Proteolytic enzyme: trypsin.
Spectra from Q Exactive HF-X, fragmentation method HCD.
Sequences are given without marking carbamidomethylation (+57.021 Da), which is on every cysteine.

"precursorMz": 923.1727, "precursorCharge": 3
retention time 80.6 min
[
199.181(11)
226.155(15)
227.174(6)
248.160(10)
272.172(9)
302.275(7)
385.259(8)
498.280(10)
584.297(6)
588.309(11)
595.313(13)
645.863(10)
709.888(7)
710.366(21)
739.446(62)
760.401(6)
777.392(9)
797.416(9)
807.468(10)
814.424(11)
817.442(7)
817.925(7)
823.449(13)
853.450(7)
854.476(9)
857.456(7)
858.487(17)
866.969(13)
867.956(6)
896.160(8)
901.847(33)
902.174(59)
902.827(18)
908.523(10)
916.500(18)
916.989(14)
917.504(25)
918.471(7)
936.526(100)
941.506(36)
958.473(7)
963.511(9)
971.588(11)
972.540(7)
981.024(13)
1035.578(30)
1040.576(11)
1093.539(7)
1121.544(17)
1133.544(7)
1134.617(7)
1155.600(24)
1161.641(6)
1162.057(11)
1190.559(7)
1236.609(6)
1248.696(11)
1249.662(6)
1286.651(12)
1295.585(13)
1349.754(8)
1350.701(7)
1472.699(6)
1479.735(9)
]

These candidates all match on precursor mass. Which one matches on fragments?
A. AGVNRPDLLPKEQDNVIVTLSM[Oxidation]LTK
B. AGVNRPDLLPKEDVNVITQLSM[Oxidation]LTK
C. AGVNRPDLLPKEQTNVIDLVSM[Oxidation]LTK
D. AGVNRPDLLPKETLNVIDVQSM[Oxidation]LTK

C, that is, AGVNRPDLLPKEQTNVIDLVSM[Oxidation]LTK. The b and y ions that match come to 12 for A, 9 for B, 18 for C and 9 for D.

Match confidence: 99%
Ions assigned:
| m/z | ion |
|---|---|
| 936.53 | b9 |
| 902.17 | parent-CH4SO^3+i |
| 901.85 | parent-CH4SO^3 |
| 1035.58 | y9 |
| 917.50 | parent-NH3^3 |
| 710.37 | b7 |
| 916.50 | y16^2 |
| 823.45 | b8 |
| 981.02 | b18^2 |
| 595.31 | y5 |
| 866.97 | b16^2 |
| 1248.70 | y11 |
| 248.16 | y2 |
| 498.28 | b5 |
| 645.86 | b12^2 |
| 807.47 | y7 |
| 1349.75 | y12 |
| 817.44 | b15^2 |
| 709.89 | b13^2 |
| 760.40 | b14^2 |
| 867.96 | y15^2 |